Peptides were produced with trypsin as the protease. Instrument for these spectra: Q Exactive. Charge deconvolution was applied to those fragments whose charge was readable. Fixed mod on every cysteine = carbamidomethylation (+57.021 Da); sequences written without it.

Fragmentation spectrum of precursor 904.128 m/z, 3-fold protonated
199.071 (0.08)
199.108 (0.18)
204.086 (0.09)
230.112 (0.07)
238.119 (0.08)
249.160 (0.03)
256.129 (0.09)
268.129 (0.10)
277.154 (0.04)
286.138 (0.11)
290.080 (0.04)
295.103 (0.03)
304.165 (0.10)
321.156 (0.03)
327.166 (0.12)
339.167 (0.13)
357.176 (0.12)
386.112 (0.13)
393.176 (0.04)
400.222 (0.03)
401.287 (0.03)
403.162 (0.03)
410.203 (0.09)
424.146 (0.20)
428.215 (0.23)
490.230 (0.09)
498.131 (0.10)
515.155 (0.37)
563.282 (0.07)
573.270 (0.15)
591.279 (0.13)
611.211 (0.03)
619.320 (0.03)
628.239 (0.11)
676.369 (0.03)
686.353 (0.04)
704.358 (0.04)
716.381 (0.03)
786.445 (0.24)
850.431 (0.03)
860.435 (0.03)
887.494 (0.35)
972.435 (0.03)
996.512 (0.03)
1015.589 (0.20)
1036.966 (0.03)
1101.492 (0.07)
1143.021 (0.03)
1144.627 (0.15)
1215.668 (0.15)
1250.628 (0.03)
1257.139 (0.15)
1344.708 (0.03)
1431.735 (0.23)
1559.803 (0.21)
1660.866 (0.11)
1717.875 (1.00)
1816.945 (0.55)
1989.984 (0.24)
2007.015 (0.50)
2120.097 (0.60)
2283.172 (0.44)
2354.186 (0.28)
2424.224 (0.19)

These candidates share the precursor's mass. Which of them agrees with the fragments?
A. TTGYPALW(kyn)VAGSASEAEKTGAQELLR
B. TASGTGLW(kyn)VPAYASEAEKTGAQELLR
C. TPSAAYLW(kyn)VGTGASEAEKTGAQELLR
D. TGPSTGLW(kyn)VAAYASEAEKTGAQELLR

It's C: TPSAAYLW(kyn)VGTGASEAEKTGAQELLR. Ion types: b and y; matched: 15 for A, 9 for B, 23 for C and 10 for D.

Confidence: 90%
Assigned peaks:
y17: 1717.88
y20: 2120.10
y18: 1816.95
y19: 2007.02
y21: 2283.17
y8: 887.49
y22: 2354.19
y7: 786.45
y19-NH3: 1989.98
y13: 1431.74
b5: 428.22
y15: 1559.80
y9: 1015.59
b2: 199.11
y11: 1215.67
b6-H2O: 573.27
y10: 1144.63
b6: 591.28
b4-H2O: 339.17
PSAA internal: 327.17
b4: 357.18
y16: 1660.87
b3: 286.14
b3-H2O: 268.13
LW(kyn) internal: 304.17
PSA internal: 256.13
b5-H2O: 410.20
PSAAY internal: 490.23
PSA-H2O internal: 238.12
SAA internal: 230.11
a6: 563.28
b7-H2O: 686.35
SAAY internal: 393.18
YL internal: 277.15
b7: 704.36
y17-H2O²⁺: 850.43
y12: 1344.71
a7: 676.37
y3: 401.29
y13²⁺: 716.38
YL-CO internal: 249.16
a5: 400.22